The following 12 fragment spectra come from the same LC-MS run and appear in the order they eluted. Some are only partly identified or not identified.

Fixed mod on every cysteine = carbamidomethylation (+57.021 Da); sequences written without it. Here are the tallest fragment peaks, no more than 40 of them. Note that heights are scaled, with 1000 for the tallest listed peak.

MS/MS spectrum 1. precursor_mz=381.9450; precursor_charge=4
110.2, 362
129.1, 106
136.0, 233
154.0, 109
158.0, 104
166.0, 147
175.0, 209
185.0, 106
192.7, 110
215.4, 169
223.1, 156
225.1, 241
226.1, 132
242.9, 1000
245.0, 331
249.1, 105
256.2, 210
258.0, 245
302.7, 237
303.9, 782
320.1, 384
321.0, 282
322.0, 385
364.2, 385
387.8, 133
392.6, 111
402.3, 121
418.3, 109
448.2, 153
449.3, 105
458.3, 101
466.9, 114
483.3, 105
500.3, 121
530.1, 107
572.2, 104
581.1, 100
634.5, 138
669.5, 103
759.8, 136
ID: none found
Precursor neutral mass: 1523.751 Da

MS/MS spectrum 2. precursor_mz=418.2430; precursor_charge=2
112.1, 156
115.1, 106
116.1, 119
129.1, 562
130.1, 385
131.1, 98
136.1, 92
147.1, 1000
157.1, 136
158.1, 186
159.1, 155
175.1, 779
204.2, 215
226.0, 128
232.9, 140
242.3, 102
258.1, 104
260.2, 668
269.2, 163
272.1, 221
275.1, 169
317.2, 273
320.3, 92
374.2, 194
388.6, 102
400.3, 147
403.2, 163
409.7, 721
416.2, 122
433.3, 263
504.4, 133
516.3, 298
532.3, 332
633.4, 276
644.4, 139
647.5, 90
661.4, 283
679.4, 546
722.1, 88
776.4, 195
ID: RYLQAGK
Probability: 99%
Mods: none
Bond coverage: 6 of 6
Precursor neutral mass: 834.471 Da
Stretches of unproven order: none
Peak identities: y(1) at 147.1, a(1) at 129.1, y(6) at 679.4, y(5) at 516.3, a(6) or y(6)-H2O at 661.4, b(3) at 433.3, y(2) at 204.2, y(3) at 275.1, y(4) at 403.2, b(3)-NH3 at 416.2, b(2) at 320.3, Y immonium at 136.1

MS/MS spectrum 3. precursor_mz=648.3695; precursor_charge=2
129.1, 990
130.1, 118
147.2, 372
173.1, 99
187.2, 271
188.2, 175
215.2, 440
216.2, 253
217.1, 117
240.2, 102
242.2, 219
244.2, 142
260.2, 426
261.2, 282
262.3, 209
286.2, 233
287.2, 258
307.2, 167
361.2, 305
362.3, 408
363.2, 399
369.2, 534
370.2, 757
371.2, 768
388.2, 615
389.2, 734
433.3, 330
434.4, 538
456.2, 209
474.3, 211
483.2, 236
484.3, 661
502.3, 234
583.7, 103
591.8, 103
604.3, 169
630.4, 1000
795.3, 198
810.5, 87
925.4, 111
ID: LKEDINSHVIK
Probability: 90%
Mods: none
Bond coverage: 6 of 10
Precursor neutral mass: 1294.724 Da
Stretches of unproven order: I5-V9
Peak identities: y(1)-H2O at 129.1, b(3) at 371.2, y(2) at 260.2, y(1) at 147.2, b(2) at 242.2, y(8) at 925.4, y(10)++ at 591.8, y(7) at 810.5

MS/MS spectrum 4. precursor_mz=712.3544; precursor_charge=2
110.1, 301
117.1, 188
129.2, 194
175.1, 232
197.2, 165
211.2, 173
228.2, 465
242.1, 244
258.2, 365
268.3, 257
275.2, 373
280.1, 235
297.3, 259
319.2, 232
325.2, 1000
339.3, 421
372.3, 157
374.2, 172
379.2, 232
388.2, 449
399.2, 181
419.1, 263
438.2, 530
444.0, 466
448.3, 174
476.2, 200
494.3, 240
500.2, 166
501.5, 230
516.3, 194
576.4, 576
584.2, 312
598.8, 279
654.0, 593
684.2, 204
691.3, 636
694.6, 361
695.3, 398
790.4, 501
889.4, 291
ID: VQCFVVDKESGR
Probability: 99%
Mods: only the fixed ones
Bond coverage: 9 of 11
Precursor neutral mass: 1422.694 Da
Stretches of unproven order: V1-Q2, S10-G11
Peak identities: y(6) at 691.3, y(5) at 576.4, y(7) at 790.4, b(2) at 228.2, b(3) at 388.2, y(8) at 889.4, y(10)++ at 598.8, y(3) at 319.2, y(1) at 175.1, y(4) at 448.3, b(2)-NH3 at 211.2

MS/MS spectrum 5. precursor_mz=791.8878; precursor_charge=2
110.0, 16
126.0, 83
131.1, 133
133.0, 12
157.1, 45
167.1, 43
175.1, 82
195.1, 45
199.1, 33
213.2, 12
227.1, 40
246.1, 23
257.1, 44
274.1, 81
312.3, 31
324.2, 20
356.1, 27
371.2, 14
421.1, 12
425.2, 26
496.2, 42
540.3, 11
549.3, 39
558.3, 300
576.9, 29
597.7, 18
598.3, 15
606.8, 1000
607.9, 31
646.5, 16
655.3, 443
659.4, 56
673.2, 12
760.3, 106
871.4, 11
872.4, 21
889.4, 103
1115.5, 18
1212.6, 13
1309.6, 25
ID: LCPPPEETYALHR
Probability: 99%
Mods: only the fixed ones
Bond coverage: 10 of 12
Precursor neutral mass: 1581.761 Da
Stretches of unproven order: L1-C2, P5-E6
Peak identities: y(10)++ at 606.8, y(11)++ at 655.3, y(9)++ at 558.3, y(6) at 760.3, y(7) at 889.4, y(1) at 175.1, b(2) at 274.1, y(5) at 659.4, y(1)-H2O at 157.1, b(2)-NH3 at 257.1, y(4) at 496.2, y(9)-H2O++ at 549.3, y(2) at 312.3, y(3) at 425.2, y(11) at 1309.6, a(2) at 246.1, y(7)-NH3 at 872.4, H immonium at 110.0, b(3) at 371.2, y(10) at 1212.6, y(7)-H2O at 871.4

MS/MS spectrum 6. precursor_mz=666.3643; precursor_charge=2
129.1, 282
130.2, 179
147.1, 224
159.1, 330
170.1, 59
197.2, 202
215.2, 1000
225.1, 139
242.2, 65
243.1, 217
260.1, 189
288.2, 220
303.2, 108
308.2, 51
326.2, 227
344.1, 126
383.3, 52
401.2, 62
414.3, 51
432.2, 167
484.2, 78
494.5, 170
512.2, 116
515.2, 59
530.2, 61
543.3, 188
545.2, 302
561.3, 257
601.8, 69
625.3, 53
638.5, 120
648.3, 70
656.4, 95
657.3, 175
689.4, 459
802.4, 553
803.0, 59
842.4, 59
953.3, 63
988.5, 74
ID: EITWLKEEGVK
Probability: 99%
Mods: none
Bond coverage: 9 of 10
Precursor neutral mass: 1330.714 Da
Stretches of unproven order: G9-V10
Peak identities: a(2) at 215.2, y(7) at 802.4, y(6) at 689.4, W immonium at 159.1, y(9)++ at 545.2, y(1)-H2O at 129.1, y(5) at 561.3, b(3)-H2O at 326.2, y(1) at 147.1, b(2) at 243.1, y(5)-H2O at 543.3, precursor-H2O++ at 657.3, y(4) at 432.2, b(2)-H2O at 225.1, b(3) at 344.1, b(4)-H2O at 512.2, y(3) at 303.2, y(8) at 988.5, y(10)++ at 601.8, b(4) at 530.2, b(5)-H2O at 625.3, y(4)-H2O at 414.3

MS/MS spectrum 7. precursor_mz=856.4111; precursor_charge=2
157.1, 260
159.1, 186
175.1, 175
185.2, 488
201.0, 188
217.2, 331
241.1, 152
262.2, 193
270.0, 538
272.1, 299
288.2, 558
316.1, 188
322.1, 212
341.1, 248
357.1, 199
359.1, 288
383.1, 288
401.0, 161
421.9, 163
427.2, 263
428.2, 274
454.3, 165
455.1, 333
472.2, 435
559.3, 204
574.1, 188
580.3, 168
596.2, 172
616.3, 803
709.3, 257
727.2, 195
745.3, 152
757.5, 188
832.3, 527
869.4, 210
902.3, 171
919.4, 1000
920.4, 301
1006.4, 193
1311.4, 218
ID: IASEASFSSSEGSPLSR
Probability: 99%
Mods: none
Bond coverage: 9 of 16
Precursor neutral mass: 1710.808 Da
Stretches of unproven order: I1-A2, E4-F7, G12-L15
Peak identities: y(9) at 919.4, y(6) at 616.3, y(8) at 832.3, b(2) at 185.2, b(5) or y(4) at 472.2, y(9) isotope at 920.4, b(3) at 272.1, b(4)-H2O at 383.1, a(2) or y(1)-H2O at 157.1, b(6) or y(5) at 559.3, y(3)-H2O at 357.1, y(10) at 1006.4, y(2) at 262.2, y(1) at 175.1, y(9)-NH3 at 902.3, y(4)-H2O or b(5)-H2O at 454.3, y(7) at 745.3

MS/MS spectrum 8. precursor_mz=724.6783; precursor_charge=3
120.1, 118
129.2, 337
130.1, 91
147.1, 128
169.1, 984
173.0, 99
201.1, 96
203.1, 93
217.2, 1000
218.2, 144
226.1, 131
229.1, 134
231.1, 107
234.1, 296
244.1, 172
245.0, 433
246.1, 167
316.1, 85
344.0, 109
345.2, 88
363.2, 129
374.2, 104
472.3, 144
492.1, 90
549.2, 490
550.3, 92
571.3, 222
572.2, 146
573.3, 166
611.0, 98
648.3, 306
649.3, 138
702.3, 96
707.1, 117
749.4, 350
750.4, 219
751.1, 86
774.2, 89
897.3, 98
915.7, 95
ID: IMVEDKVSFENMTVGEESK
Probability: 99%
Mods: none
Bond coverage: 9 of 18
Precursor neutral mass: 2171.013 Da
Stretches of unproven order: I1-M2, E4-M12
Peak identities: a(2) at 217.2, y(5) at 549.2, b(2) at 245.0, y(7) at 749.4, y(1)-H2O at 129.2, y(6) at 648.3, y(2) at 234.1, y(7) isotope at 750.4, y(6) isotope at 649.3, y(3) at 363.2, y(1) at 147.1, F immonium at 120.1, b(3) at 344.0, y(5) isotope at 550.3, y(4) at 492.1

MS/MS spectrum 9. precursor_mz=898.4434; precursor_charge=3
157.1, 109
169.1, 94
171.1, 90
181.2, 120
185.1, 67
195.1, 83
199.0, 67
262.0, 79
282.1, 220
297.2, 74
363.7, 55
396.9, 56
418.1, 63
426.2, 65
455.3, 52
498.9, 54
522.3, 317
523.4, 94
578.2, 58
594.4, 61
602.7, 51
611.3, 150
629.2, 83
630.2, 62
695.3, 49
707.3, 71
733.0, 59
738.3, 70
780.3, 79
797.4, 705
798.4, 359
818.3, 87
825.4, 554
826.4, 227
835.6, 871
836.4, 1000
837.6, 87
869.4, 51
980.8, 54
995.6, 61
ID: RGEAAGSPVPTPPSPAQEEPTDFLSR
Probability: 90%
Mods: none
Bond coverage: 9 of 25
Precursor neutral mass: 2692.308 Da
Stretches of unproven order: R1-S7, P10-T11, P12-S14, P15-E19, T21-D22, F23-L24, S25-R26
Peak identities: y(15)++ at 836.4, y(7) at 835.6, a(9) at 797.4, b(9) at 825.4, y(4) at 522.3, b(9) isotope at 826.4, b(7)-H2O or y(10)++ at 611.3, y(1)-H2O at 157.1, y(4) isotope at 523.4, y(7)-NH3 at 818.3, b(7) at 629.2, y(2) at 262.0, y(6) at 738.3, b(8)++ at 363.7, y(12)++ at 695.3

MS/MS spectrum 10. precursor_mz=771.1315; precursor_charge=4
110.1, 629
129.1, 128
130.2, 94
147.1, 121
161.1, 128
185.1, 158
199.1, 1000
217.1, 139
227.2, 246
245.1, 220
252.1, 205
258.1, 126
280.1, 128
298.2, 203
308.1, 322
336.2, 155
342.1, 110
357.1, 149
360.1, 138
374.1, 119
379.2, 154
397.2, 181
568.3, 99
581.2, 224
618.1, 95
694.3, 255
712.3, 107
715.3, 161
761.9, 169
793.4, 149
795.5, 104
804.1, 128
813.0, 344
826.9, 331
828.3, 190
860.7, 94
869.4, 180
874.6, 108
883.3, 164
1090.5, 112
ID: IIDEDEEVEADRNVNHLPSLVLSDTMK
Probability: 90%
Mods: none
Bond coverage: 9 of 26
Precursor neutral mass: 3080.497 Da
Stretches of unproven order: E4-E6, E7-L17, P18-L20, S23-D24, T25-M26
Peak identities: a(2) at 199.1, H immonium at 110.1, y(22)-H2O+++ at 826.9, y(6) at 694.3, b(2) at 227.2, y(5) at 581.2, y(7)++ at 397.2, b(6) at 715.3, y(3) at 379.2, y(7) at 793.4, y(1)-H2O at 129.1, y(1) at 147.1, y(10) at 1090.5, b(3) at 342.1, b(5)-H2O at 568.3

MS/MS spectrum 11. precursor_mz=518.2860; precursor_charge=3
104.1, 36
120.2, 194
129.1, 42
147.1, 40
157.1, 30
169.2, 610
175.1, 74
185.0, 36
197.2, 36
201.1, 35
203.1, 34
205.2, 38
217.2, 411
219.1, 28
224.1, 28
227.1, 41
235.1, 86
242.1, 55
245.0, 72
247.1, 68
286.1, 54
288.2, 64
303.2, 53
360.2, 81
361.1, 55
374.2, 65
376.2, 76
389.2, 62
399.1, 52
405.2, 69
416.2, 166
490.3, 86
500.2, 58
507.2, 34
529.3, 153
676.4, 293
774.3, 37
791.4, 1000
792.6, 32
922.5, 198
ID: no reliable match
Precursor neutral mass: 1551.836 Da

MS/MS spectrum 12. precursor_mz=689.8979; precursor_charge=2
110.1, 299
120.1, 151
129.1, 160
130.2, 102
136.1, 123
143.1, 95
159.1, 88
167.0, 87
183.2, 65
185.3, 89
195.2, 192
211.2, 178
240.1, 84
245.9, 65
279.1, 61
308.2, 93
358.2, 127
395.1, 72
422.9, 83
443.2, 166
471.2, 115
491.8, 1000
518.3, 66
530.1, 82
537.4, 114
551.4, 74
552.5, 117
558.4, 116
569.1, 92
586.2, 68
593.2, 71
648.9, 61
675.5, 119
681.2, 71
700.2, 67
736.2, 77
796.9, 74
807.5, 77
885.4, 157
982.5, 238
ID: unidentified
Precursor neutral mass: 1377.781 Da

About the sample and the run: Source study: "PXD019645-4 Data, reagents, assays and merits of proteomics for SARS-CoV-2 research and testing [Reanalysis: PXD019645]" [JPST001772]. Spectral libraries for DIA and PRM assays of viral proteins were also generated. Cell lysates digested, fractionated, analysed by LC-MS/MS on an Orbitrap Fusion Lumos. The proteins underwent trypsin digestion. Mass spectrometer: Orbitrap Fusion Lumos. Fragment tolerance: 0.5 m/z.